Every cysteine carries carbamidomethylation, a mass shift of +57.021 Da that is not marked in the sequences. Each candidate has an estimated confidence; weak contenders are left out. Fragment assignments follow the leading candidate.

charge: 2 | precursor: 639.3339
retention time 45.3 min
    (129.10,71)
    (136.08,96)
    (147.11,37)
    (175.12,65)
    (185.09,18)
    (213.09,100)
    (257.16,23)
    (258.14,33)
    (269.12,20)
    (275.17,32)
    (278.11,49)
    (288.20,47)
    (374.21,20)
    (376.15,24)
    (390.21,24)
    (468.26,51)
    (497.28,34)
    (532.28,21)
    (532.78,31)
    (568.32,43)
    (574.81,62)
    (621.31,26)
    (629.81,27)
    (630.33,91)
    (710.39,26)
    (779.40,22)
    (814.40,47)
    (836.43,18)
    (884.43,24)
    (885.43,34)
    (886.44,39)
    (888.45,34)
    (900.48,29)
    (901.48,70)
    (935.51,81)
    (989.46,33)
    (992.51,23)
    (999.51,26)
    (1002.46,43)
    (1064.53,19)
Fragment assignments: 175.12 -> y1 +R, 390.21 -> y3 +QS, 779.40 -> y6 +FIE, 992.51 -> y8 +NV, 574.81 -> y9 2+ +R, 888.45 -> b7, 269.12 -> b2-NH3, 630.33 -> precursor-H2O 2+
Peptide matches:
1. ERNVFIEQSR [secure]
Modified residues: none; Theoretical neutral mass: 1276.6524 Da; Mass error: +0.7 ppm; Bonds covered: 5 of 9; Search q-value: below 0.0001; Order not fixed by the main ion series: N3-V4, F5-E7, Q8-S9

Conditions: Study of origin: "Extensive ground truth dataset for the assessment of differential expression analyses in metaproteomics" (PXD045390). Peptides were generated by digestion with trypsin. Tandem mass spectra were obtained on Orbitrap Exploris 480 by means of HCD fragmentation.